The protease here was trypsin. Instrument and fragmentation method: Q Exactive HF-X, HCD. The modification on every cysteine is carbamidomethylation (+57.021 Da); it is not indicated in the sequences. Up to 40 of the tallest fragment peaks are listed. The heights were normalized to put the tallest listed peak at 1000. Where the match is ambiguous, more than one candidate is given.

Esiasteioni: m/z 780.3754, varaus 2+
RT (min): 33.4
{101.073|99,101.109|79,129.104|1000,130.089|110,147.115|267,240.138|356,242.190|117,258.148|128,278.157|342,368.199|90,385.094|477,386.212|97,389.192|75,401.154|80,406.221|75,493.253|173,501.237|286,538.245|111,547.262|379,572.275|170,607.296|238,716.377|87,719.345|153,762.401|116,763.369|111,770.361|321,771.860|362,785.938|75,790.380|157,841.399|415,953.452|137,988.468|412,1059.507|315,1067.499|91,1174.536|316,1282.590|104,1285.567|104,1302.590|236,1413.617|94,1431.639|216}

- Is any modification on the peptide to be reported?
  No reportable modification.

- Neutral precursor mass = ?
  1558.736 Da [(m/z − 1.00728) × 2].

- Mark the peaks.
  * 147.115 = y1+ +K
* 278.157 = y2+ +M
* 406.221 = y3+ +Q
* 493.253 = y4+ +S
* 607.296 = y5+ +N
* 770.361 = y6+ +Y
* 841.399 = y7+ +A
* 988.468 = y8+ +F
* 1059.507 = y9+ +A
* 1174.536 = y10+ +D
* 1302.590 = y11+ +Q
* 1431.639 = y12+ +E
* 258.148 = b2+ +KE
* 386.212 = b3+ +Q
* 501.237 = b4+ +D
* 572.275 = b5+ +A
* 719.345 = b6+ +F
* 790.380 = b7+ +A
* 953.452 = b8+ +Y
* 1067.499 = b9+ +N
* 1282.590 = b11+ +SQ
* 1413.617 = b12+ +M
* 129.104 = y1-H2O+
* 130.089 = y1-NH3+
* 389.192 = y3-NH3+
* 1285.567 = y11-NH3+
* 240.138 = b2-H2O+
* 368.199 = b3-H2O+
* 101.109 = a1+
* 771.860 = parent-NH3++
* 101.073 = immonium Q

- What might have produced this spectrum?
  KEQDAFAYNSQMK, 99%

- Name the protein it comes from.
  acetyl-CoA C-acetyltransferase (CKN69_05815, A0A7Z8G5I1, Carnobacterium divergens), residues 173 to 185.